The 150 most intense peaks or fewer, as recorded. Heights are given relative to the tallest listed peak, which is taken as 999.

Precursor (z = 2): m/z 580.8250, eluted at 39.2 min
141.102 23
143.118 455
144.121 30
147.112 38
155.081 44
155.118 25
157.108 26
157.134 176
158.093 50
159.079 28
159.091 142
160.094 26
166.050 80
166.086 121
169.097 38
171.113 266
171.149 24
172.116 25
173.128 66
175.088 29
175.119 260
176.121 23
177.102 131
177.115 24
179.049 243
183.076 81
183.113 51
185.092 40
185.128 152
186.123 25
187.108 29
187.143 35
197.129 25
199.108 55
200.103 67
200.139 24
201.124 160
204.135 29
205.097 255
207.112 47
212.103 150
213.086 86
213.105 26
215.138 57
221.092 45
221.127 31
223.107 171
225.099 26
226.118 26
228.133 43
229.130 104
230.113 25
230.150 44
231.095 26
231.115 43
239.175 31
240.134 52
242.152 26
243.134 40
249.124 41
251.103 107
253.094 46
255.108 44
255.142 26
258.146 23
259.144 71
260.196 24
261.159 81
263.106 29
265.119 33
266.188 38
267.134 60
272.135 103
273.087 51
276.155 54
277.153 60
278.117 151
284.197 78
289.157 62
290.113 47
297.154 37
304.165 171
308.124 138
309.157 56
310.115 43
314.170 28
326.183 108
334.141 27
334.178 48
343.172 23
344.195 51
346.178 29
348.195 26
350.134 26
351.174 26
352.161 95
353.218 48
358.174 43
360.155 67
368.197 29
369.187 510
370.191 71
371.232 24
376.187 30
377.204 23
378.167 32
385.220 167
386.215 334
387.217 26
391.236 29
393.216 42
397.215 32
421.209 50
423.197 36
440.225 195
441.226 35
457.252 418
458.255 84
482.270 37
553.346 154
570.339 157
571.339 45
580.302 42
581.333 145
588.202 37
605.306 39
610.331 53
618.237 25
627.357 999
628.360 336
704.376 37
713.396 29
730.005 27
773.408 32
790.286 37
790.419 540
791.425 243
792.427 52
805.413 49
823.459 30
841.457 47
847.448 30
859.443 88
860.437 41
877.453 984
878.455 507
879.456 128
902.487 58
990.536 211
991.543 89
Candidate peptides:
1. GIISYGIAPNR (99%)
Modifications: none
Elemental formula: C52H85N15O15
Precursor mass error: +0.4 ppm
Share of listed intensity explained: 63%
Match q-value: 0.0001
From protein: Cytochrome b-c1 complex subunit 8 (MMYC01_201134, A0A175WEG7)
Location: 36-46
Organism: Madurella mycetomatis
Observed mass: 1159.635 Da
What each peak is: internal-AP-CO = 141.102, a2 = 143.118, a2 M+1 = 144.121, y1-H2O = 157.108, internal-IA-CO = 157.134, y1-NH3 = 158.093, internal-AP = 169.097, b2 = 171.113, b2 M+1 = 172.116, internal-IS-CO = 173.128, y1 = 175.119, y1 M+1 = 176.121, internal-IS-H2O = 183.113, internal-IA = 185.128, internal-IS = 201.124, internal-PN = 212.103, internal-PN M+1 = 213.105, internal-YG = 221.092, internal-SY-CO = 223.107, internal-GIA = 242.152, internal-SY = 251.103, b3-H2O = 266.188, y2-NH3 = 272.135, b3 = 284.197, internal-SYG-H2O = 290.113, internal-SYG = 308.124, internal-YGI = 334.178, b4-H2O = 353.218, y3-NH3 = 369.187, y3-NH3 M+1 = 370.191, b4 = 371.232, y3 = 386.215, y3 M+1 = 387.217, internal-ISYG = 421.209, y4-NH3 = 440.225, y4-NH3 M+1 = 441.226, y4 = 457.252, y4 M+1 = 458.255, y5 = 570.339, y5 M+1 = 571.339, y6-NH3 = 610.331, y6 = 627.357, y6 M+1 = 628.360, y7 = 790.419, y7 M+1 = 791.425, y7 M+2 = 792.427, y8-H2O = 859.443, y8 = 877.453, y8 M+1 = 878.455, y8 M+2 = 879.456, y9 = 990.536, y9 M+1 = 991.543

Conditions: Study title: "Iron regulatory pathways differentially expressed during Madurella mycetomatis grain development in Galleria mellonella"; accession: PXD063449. Source species: Madurella mycetomatis. Sample details: strain: MM55; material: mycelia; treatment: iron limitation; time: 7 days; medium: iron-deplete yeast nitrogen base with glucose and glutamine, pH 6.5; extract: SDS lysate, FASP tryptic digest. Enzymatic digestion was performed using trypsin. Peptides were fragmented with HCD and the spectra were recorded on Q Exactive.